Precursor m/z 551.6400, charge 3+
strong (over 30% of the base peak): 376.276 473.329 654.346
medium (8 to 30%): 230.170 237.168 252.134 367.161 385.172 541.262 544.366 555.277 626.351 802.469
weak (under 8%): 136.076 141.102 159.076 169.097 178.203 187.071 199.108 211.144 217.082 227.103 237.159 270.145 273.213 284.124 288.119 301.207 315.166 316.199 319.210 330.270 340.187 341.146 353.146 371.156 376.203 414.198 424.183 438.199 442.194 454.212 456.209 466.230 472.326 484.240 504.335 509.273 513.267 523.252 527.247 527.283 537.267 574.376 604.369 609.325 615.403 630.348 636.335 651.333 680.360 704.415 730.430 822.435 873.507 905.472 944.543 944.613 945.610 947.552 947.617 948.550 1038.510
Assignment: IPEGSAVPATDAAPK(tmt) - very high
Chemical formula: C70[13C]4H122N17[15N]O24 | Theoretical neutral mass: 1651.8984 Da | Bonds covered: 11 of 14 | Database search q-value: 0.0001 | Species: Mus musculus | Order not shown by the fragments: I1-P2, G4-S5, P8-A9
Ion assignments:
| m/z | ion |
|---|---|
| 376.276 | y(1) |
| 473.329 | y(2) |
| 237.168 | y(2)^2 |
| 544.366 | y(3) |
| 615.403 | y(4) |
| 730.430 | y(5) |
| 211.144 | b(2) |
| 340.187 | b(3) |
| 484.240 | b(5) |
| 555.277 | b(6) |
| 654.346 | b(7) |
| 822.435 | b(9) |
| 1038.510 | b(11) |
| 466.230 | b(5)-18 |
| 537.267 | b(6)-18 |
| 636.335 | b(7)-18 |
| 905.472 | b(10)-18 |
| 527.283 | a(6) |
| 626.351 | a(7) |
| 141.102 | PA-28 internal |
| 159.076 | SA internal |
| 169.097 | PA internal |
| 187.071 | EG internal |
| 199.108 | PE-28 internal |
| 217.082 | TD internal |
| 227.103 | PE internal |
| 252.134 | PAT-18 internal |
| 270.145 | PAT internal |
| 284.124 | PEG internal |
| 288.119 | ATD internal |
| 315.166 | GSAV internal |
| 371.156 | PEGS internal |
| 385.172 | PATD internal |
| 442.194 | PEGSA internal |
| 456.209 | PATDA internal |
| 527.247 | PATDAA internal |
| 541.262 | PEGSAV internal |
| 230.170 | tag ion |

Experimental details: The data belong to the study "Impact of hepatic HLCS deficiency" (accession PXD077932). Organism(s): Mus musculus. enzyme=trypsin. Acquisition details: instrument Orbitrap Fusion Lumos, fragmentation HCD.